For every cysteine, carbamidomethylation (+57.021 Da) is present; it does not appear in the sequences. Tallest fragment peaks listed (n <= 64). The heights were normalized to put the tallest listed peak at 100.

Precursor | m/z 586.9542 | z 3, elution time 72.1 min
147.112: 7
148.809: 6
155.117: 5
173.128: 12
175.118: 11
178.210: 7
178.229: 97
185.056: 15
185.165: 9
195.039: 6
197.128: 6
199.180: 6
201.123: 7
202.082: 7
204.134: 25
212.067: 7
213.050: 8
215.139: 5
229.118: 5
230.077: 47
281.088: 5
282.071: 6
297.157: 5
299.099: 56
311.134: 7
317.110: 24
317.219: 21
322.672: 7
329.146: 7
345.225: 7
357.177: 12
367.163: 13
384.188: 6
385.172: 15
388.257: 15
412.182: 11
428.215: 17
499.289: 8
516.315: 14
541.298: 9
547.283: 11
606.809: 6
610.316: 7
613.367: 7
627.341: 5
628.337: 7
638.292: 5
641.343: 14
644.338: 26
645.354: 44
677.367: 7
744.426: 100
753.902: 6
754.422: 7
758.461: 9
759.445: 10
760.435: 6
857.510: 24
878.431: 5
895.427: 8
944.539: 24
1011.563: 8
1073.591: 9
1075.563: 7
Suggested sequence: ELFEHAVSMAPSDAVR [90%]
Calculated monoisotopic mass: 1757.8407 Da
Error: +0.1 ppm
Intensity explained: 9%
Bond coverage: 4 of 15
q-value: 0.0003
Neutral mass: 1757.841 Da
Residues the ladder does not order: E1-A10, S12-D13, A14-V15
Peak assignments: 175.118 y1; 215.139 a2; 322.672 y6++; 345.225 y3; 547.283 y5; 638.292 b5-H2O; 644.338 y6; 895.427 b8-H2O

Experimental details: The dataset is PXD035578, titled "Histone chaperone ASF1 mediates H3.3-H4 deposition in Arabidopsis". Species: Arabidopsis thaliana. The sample: strain: Col-0; method: IP-MS, 140 min gradient, Orbitrap. The proteins underwent trypsin digestion. How were the ions fragmented? By HCD.